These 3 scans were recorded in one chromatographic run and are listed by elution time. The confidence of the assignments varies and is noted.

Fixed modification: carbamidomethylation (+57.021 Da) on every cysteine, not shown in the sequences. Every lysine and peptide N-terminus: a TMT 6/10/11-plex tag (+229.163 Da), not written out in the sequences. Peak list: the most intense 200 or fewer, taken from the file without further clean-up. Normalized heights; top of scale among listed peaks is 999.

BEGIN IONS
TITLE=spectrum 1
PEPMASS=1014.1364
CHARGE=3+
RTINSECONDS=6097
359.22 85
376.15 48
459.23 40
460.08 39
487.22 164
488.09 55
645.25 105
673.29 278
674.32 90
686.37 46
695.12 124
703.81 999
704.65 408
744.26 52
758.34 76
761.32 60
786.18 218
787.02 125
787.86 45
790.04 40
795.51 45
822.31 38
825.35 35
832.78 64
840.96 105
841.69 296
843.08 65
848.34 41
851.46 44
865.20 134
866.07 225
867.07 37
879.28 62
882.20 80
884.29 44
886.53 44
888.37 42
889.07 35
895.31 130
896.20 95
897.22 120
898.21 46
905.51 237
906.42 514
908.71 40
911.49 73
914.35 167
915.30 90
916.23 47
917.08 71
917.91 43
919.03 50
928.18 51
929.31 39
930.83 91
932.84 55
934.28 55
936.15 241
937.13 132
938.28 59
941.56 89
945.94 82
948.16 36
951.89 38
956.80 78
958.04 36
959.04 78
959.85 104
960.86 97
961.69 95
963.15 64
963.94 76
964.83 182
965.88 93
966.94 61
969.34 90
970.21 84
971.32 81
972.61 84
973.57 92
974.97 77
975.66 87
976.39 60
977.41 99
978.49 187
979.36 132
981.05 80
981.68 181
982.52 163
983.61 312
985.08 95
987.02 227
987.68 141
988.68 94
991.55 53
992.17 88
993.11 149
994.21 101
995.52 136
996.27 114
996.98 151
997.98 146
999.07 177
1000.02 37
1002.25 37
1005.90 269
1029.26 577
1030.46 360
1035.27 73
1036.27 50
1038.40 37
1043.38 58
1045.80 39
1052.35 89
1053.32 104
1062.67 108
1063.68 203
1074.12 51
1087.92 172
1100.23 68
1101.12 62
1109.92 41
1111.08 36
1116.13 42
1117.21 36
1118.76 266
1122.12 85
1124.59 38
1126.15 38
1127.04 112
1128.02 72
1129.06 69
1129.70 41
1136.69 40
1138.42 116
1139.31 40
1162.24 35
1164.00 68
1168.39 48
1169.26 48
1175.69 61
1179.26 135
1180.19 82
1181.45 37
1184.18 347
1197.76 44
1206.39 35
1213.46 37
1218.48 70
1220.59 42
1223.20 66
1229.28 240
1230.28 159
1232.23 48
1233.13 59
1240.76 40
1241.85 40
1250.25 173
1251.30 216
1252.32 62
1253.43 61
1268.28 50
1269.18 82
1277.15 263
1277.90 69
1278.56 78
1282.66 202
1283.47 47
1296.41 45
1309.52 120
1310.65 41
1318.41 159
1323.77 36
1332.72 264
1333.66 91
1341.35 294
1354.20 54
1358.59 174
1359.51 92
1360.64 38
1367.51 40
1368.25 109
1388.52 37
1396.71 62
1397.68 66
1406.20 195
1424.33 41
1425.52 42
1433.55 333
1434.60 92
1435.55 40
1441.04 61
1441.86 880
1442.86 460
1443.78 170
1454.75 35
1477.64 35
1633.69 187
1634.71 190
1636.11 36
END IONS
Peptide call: EQWIQDAEECDRAGSVATCQAVMR picked at isotope +1
Reliability: confident
Monoisotopic mass: 3038.3847 Da
Protein: Pre-mRNA-processing factor 6 (PRPF6, O94906)
Neutral mass: 3039.387 Da (M+1 peak)
Residues the ladder does not order: E1-Q2, A7-E8, E9-D11, G14-S15, C19-Q20, A21-M23
Peak identities:
b2+: 487.22
b2+ isotope: 488.09
b3+: 673.29
b3+ isotope: 674.32
y13++: 703.81
b4+: 786.18
b4+ isotope: 787.02
y7+: 865.20
b12++: 895.31
b5+: 914.35
b5+ isotope: 915.30
b13++: 930.83
y8+: 936.15
y8+ isotope: 937.13
y18++: 1005.90
b6+: 1029.26
y9+: 1035.27
y9+ isotope: 1036.27
b16++: 1052.35
b17++: 1087.92
b18++: 1138.42
y11+: 1179.26
y11+ isotope: 1180.19
y21++: 1184.18
b8+: 1229.28
b8+ isotope: 1230.28
y12+: 1250.25
y22++: 1277.15
b20++: 1282.66
b9-NH3+ or y23++: 1341.35
b9+ or b22-H2O++: 1358.59
b23++: 1433.55

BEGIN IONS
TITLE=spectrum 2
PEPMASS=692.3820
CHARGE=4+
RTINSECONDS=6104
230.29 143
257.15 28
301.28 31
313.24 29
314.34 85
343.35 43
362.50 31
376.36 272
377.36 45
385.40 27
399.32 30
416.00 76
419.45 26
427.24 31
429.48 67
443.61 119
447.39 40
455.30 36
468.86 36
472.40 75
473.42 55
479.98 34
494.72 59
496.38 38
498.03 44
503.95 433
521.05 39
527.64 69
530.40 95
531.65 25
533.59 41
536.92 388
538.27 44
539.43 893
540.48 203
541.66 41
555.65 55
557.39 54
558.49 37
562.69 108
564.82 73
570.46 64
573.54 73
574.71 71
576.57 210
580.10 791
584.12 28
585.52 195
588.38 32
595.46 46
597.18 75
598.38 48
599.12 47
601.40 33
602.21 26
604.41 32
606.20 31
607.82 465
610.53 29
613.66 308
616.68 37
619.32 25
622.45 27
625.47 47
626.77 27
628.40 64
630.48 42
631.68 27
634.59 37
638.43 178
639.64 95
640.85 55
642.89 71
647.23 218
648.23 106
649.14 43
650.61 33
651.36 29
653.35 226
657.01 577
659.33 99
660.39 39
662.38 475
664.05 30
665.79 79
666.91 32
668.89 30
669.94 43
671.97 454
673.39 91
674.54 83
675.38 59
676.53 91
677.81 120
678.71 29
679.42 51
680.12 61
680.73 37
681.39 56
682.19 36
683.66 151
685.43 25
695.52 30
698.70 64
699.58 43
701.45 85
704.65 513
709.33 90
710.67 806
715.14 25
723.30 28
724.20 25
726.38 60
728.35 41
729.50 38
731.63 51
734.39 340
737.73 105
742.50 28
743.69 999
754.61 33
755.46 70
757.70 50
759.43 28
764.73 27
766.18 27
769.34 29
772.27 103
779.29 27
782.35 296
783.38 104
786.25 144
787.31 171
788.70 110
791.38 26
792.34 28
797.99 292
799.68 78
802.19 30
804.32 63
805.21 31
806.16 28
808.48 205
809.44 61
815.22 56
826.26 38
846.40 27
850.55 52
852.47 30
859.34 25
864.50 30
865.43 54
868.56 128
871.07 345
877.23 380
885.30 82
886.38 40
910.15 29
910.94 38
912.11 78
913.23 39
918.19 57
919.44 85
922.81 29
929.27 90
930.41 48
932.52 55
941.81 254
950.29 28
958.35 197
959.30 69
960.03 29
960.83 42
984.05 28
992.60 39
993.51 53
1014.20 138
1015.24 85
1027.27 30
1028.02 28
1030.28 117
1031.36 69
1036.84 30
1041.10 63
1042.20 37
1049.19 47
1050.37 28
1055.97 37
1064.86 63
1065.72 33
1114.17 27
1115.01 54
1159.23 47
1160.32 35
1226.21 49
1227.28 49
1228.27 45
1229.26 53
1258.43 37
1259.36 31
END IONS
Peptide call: AQQN(+0.98)NVEHKVETFSGVYK
Reliability: leaning
Also possible: AQQNN(+0.98)VEHKVETFSGVYK, doubtful
The doubt is over which residue is modified.
Protein: Small ribosomal subunit protein eS7 (RPS7, P62081)
Neutral mass: 2765.499 Da
Peak identities, assuming the first:
b1+: 301.28
y1+: 376.36
y1+ isotope: 377.36
b9+++: 503.95
b10+++: 536.92
y2+: 539.43
y2+ isotope: 540.48
b3+: 557.39
b8++: 576.57
b12+++: 613.66
y3+: 638.43
b13+++: 662.38
y4+: 695.52
b15+++: 710.67
b16+++: 743.69
y5+: 782.35
y5+ isotope: 783.38
b5+: 786.25
b17+++: 797.99
y10++: 808.48
y11++: 877.23
b6+: 885.30
b6+ isotope: 886.38
b12++: 919.44
y12++: 941.81

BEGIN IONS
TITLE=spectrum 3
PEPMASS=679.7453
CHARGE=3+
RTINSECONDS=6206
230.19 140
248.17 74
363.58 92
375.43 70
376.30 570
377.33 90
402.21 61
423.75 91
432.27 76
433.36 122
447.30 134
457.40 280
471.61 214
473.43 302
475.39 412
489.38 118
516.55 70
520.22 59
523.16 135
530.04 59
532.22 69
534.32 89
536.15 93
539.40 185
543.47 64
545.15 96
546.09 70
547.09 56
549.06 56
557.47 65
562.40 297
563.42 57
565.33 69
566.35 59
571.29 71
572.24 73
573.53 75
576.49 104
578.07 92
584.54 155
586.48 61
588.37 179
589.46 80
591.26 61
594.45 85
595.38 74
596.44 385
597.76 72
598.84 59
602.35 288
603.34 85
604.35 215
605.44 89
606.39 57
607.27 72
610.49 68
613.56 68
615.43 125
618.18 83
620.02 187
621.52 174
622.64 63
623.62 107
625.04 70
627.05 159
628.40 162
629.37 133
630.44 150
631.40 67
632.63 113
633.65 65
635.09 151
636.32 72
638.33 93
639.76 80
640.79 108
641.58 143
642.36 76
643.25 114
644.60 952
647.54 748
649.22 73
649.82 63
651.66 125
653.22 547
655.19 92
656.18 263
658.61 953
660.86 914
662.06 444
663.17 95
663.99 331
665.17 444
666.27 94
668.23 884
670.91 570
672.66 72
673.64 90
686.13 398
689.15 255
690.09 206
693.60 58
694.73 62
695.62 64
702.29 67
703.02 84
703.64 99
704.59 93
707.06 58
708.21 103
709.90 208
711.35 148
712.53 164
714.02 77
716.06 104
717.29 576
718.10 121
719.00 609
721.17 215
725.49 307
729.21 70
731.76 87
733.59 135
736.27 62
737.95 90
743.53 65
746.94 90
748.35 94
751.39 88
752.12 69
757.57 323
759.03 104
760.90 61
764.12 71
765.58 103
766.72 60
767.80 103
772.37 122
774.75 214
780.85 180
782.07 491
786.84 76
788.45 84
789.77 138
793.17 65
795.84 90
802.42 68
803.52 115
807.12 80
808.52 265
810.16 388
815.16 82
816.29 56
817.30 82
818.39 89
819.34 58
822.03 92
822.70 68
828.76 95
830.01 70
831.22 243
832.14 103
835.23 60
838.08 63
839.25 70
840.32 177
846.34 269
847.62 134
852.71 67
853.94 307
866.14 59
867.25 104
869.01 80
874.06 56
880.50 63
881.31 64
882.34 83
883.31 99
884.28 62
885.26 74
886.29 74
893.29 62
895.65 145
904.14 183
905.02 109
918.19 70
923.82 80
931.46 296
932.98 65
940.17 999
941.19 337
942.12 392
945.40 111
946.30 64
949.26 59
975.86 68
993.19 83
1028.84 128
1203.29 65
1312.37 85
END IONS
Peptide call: TAAEN(+0.98)EFVVLKK
Reliability: fairly confident
Monoisotopic mass: 2036.2126 Da
Neutral mass: 2036.214 Da
Residues the ladder does not order: A3-E4, F7-L10
Peak identities:
y1+: 376.30
y1+ isotope: 377.33
b2+: 402.21
b6++ or y3++: 423.75
b3+ or y4++: 473.43
y6++ or b9++: 596.44
b4+: 602.35
b4+ isotope: 603.34
b10++: 653.22
y7++: 660.86
b5+: 717.29
b5+ isotope: 718.10
y2+: 733.59
b6+: 846.34
y11++: 853.94

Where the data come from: This one is from Homo sapiens. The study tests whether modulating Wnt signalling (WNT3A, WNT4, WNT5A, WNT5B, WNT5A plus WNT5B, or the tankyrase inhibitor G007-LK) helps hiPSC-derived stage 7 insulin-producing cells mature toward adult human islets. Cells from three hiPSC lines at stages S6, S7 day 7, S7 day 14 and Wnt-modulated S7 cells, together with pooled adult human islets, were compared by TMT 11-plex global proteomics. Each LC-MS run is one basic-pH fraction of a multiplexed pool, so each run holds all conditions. Enzyme used for proteolysis: trypsin. Spectra from Orbitrap Fusion, fragmentation method CID. Low-resolution MS/MS; allow 0.5 m/z on fragment masses.